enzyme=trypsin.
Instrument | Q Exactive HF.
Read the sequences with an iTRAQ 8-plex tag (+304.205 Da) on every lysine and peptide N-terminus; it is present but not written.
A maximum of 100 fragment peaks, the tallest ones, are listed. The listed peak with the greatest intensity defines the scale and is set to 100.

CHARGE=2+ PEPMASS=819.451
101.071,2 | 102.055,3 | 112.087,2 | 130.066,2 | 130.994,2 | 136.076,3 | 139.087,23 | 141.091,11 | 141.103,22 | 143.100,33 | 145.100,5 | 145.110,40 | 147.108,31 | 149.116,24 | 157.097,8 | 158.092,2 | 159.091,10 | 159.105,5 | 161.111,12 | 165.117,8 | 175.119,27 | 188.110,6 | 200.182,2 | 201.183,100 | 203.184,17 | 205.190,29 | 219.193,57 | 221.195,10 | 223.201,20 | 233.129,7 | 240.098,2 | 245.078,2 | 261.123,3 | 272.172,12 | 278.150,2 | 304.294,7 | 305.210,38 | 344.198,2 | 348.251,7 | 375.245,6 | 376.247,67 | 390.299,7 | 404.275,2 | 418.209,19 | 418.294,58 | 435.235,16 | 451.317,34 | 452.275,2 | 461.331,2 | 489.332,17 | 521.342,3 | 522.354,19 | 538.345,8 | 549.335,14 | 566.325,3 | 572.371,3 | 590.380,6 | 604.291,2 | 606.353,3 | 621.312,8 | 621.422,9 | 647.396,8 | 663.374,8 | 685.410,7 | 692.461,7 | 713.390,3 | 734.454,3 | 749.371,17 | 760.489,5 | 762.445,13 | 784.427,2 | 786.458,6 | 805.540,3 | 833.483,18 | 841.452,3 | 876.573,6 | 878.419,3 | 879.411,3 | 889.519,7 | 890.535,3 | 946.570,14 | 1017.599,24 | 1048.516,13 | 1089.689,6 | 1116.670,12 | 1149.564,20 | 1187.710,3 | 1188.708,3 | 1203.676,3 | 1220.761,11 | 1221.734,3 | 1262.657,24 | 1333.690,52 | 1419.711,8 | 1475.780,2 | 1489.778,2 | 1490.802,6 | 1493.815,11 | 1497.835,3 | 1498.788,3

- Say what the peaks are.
  101.071 Imm-Q
102.055 Imm-E
112.087 Imm-R-NH3
136.076 Imm-Y
158.092 y1-NH3
159.091 Imm-W
175.119 y1
305.210 cleaved tag
348.251 a1
376.247 b1
418.209 y3-NH3
435.235 y3
461.331 a2
489.332 b2
572.371 b3-H2O
590.380 b3
604.291 y4-NH3
621.312 y4
647.396 b4
749.371 y5
760.489 b5
878.419 y6
889.519 b6
1017.599 b7
1048.516 y8
1149.564 y9
1203.676 b8
1262.657 y10

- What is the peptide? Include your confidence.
  ALTGIEQWPYR, high
Likely co-fragmented peptide: IMGGVALAVAK, 2+, precursor 819.51. Ions: y1 451.317, y2 522.354, b2 549.335, y3 621.422, b4 663.374, y4 692.461, b5 762.445, y5 805.540, b6 833.483, b7 946.570, y9 1089.689, b9 1116.670, b10 1187.710